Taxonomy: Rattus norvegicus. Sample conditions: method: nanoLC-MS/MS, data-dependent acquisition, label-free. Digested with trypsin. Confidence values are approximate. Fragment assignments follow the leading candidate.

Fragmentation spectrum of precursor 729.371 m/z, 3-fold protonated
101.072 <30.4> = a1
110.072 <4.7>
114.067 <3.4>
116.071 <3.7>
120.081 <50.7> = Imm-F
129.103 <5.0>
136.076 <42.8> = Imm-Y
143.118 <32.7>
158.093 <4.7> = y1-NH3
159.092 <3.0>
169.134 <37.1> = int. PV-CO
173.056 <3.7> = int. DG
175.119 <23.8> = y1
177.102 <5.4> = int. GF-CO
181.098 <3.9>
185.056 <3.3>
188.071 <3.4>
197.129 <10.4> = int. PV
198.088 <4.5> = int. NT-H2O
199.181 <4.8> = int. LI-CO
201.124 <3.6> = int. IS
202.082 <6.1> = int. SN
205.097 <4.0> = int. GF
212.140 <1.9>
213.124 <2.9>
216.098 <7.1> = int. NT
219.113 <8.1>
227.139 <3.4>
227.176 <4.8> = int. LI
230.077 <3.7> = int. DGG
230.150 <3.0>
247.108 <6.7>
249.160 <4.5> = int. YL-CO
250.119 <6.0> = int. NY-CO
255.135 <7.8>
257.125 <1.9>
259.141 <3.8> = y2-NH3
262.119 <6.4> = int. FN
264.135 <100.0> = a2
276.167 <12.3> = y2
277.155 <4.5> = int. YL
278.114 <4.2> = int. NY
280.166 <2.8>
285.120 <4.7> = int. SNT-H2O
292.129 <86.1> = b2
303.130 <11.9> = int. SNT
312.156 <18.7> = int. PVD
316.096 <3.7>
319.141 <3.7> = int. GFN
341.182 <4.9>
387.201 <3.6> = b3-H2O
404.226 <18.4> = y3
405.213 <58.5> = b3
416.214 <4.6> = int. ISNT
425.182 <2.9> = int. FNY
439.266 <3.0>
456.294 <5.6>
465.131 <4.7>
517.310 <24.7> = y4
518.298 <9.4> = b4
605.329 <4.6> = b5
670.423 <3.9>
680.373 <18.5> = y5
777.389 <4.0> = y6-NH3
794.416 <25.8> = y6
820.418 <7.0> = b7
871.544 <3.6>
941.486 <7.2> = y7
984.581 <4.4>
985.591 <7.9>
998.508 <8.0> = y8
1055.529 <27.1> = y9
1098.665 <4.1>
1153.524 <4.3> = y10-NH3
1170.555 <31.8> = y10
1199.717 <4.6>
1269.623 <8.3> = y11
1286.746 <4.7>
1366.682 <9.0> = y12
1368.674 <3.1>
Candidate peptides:
- (+57.02)-AYLISNTPVDGGFNYIQTR - moderate
Precursor neutral mass: 2185.091 Da